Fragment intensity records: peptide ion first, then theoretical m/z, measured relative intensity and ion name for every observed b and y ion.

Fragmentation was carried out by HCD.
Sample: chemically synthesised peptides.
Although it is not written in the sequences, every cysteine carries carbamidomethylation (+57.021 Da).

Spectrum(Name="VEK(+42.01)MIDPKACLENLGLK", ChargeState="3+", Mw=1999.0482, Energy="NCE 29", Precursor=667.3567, msms=[(147.1128,50,"y1"),(229.1183,80,"b2"),(317.2183,30,"y3"),(399.2238,190,"b3"),(530.2643,130,"b4"),(544.3453,20,"y5"),(573.3210,40,"y10 2+"),(621.8474,999,"y11 2+"),(643.3484,30,"b5"),(673.3879,20,"y6"),(679.3608,80,"y12 2+"),(735.9029,120,"y13 2+"),(758.3753,40,"b6"),(786.4720,20,"y7"),(801.4231,270,"y14 2+"),(886.4759,310,"y15 2+"),(946.5026,60,"y8"),(950.9972,90,"y16 2+"),(1017.5397,130,"y9"),(1242.6875,80,"y11")])

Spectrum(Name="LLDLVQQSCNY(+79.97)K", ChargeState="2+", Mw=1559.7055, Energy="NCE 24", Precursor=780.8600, msms=[(147.1128,180,"y1"),(227.1754,280,"b2"),(342.2024,999,"b3"),(390.1425,140,"y2"),(455.2864,689,"b4"),(504.1854,260,"y3"),(554.3548,739,"b5"),(610.2625,150,"y9 2+"),(664.2161,200,"y4"),(667.7759,350,"y10 2+"),(682.4134,280,"b6"),(724.3180,240,"y11 2+"),(751.2480,969,"y5"),(810.4720,340,"b7"),(879.3066,270,"y6"),(897.5040,120,"b8"),(1007.3652,739,"y7"),(1106.4336,969,"y8"),(1219.5177,280,"y9"),(1334.5447,569,"y10")])

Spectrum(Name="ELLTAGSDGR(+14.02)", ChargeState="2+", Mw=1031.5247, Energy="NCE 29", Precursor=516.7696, msms=[(189.1346,20,"y1"),(243.1339,480,"b2"),(246.1561,200,"y2"),(339.1643,50,"y7 2+"),(356.2180,70,"b3"),(361.1830,40,"y3"),(395.7063,30,"y8 2+"),(448.2150,80,"y4"),(457.2657,30,"b4"),(505.2365,789,"y5"),(576.2736,759,"y6"),(677.3213,999,"y7"),(790.4053,470,"y8")])

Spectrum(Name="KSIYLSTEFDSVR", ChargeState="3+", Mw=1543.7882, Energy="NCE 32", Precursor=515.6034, msms=[(175.1190,160,"y1"),(216.1343,20,"b2"),(274.1874,70,"y2"),(303.1865,20,"b5 2+"),(312.1610,110,"y5 2+"),(329.2183,80,"b3"),(361.2194,589,"y3"),(427.2061,20,"y7 2+"),(476.2463,809,"y4"),(492.2816,360,"b4"),(605.3657,230,"b5"),(623.3148,999,"y5"),(692.3978,70,"b6"),(752.3574,290,"y6"),(793.4454,70,"b7"),(853.4050,100,"y7"),(922.4880,90,"b8"),(940.4371,60,"y8")])